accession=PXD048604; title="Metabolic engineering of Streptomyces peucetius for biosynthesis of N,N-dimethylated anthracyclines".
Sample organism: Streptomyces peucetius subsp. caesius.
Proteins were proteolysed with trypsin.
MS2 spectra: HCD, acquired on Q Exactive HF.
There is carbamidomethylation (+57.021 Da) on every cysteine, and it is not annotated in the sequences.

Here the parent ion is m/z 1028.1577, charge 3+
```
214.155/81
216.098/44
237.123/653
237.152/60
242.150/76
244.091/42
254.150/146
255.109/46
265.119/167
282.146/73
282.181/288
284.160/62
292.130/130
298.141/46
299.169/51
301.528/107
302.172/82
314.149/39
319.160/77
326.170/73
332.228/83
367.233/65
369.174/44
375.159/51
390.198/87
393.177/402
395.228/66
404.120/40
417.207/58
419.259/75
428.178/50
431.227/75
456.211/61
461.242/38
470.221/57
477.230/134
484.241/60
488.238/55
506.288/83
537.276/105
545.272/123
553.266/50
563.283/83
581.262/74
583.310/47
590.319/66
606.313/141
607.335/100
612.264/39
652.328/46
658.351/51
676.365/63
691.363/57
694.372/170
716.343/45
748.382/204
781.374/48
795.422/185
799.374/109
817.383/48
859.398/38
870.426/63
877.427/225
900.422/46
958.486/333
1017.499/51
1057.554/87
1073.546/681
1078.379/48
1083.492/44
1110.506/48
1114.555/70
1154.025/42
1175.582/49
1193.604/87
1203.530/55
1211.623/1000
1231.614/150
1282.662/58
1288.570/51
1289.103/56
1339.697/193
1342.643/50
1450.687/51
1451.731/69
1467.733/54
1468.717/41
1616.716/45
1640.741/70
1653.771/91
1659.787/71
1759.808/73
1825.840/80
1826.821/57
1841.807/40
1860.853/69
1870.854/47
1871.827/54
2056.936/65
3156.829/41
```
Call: no confident match